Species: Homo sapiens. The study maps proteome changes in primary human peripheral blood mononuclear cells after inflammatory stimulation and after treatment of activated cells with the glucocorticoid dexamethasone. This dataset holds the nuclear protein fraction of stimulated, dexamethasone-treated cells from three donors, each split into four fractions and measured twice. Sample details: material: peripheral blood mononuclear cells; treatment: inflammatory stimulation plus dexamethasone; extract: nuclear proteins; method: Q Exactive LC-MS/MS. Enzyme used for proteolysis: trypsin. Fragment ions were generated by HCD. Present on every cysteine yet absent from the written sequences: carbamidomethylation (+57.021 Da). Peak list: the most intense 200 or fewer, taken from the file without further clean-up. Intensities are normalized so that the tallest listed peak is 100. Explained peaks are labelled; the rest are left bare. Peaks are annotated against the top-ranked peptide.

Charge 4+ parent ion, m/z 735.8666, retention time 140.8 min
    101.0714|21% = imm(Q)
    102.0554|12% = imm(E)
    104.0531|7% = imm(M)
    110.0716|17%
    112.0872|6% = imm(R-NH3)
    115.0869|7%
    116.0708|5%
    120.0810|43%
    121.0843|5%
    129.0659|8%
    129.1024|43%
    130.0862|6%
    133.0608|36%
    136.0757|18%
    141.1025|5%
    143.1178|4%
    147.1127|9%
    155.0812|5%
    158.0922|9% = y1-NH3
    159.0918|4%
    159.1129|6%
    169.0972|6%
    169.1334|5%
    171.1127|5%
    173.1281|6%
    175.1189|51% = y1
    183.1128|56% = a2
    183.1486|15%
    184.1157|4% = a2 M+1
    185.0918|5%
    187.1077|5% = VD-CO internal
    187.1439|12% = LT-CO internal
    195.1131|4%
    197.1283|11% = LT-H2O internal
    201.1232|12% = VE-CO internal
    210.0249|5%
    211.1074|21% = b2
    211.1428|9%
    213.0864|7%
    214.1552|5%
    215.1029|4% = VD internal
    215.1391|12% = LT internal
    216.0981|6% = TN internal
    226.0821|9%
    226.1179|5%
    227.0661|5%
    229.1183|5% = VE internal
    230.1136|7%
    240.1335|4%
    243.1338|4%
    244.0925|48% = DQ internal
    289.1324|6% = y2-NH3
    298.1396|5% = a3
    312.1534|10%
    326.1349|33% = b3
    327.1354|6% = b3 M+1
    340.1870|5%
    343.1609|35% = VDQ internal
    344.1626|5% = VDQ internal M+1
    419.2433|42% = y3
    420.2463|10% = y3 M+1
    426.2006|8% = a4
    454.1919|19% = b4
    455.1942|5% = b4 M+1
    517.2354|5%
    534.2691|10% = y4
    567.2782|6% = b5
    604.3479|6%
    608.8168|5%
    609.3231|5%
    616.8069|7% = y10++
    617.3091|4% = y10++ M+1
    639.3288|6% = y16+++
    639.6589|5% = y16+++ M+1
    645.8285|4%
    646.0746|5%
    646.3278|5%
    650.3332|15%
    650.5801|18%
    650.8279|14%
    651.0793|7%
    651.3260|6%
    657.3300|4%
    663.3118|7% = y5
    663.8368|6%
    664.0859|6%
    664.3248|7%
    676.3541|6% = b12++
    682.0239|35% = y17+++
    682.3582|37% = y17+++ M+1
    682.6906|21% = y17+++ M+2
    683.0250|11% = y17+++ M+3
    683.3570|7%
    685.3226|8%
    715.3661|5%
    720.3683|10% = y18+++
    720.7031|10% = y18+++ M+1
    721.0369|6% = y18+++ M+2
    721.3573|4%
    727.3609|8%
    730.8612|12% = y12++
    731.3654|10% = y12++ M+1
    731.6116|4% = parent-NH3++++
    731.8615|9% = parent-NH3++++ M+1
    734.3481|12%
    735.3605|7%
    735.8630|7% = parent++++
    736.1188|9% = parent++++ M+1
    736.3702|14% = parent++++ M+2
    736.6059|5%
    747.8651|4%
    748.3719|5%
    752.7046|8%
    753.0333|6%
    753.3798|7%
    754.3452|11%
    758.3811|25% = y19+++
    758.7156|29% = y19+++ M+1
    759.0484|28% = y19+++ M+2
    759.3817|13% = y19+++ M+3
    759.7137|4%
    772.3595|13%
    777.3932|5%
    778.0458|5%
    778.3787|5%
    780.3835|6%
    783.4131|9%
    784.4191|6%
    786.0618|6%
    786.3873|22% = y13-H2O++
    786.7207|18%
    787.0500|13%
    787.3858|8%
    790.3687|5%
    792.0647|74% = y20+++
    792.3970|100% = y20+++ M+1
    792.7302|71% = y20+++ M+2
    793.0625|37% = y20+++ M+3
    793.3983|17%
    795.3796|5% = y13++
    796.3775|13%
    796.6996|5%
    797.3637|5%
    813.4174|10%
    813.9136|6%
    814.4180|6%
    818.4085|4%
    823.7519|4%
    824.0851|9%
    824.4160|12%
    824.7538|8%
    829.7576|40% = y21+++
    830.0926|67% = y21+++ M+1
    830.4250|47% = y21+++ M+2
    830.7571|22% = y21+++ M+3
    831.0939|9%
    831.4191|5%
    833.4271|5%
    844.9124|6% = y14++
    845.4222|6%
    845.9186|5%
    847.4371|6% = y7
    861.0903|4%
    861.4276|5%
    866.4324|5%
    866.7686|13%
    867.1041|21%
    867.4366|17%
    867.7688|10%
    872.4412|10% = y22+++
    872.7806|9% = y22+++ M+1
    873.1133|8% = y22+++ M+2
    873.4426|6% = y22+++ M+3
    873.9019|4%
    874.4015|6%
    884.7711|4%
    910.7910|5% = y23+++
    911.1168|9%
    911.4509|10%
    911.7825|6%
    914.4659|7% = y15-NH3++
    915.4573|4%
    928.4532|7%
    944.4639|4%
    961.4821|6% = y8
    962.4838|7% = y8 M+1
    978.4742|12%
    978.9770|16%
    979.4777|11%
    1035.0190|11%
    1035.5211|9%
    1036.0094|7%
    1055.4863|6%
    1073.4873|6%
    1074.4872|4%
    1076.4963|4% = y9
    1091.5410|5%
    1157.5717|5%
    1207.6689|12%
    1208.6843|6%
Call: [-17.0265]-QVDQLTNDKARVEVERDNLAEDIMR
Confidence: 0.99
Molecular formula: C121H202N38O45S
Error: -1.2 ppm
Matched intensity: 57%
Protein match: Vimentin (VIM, P08670)
Residues whose order the peaks leave open: Q1-V2, A10-R11, V14-E15, L19-A20, I23-M24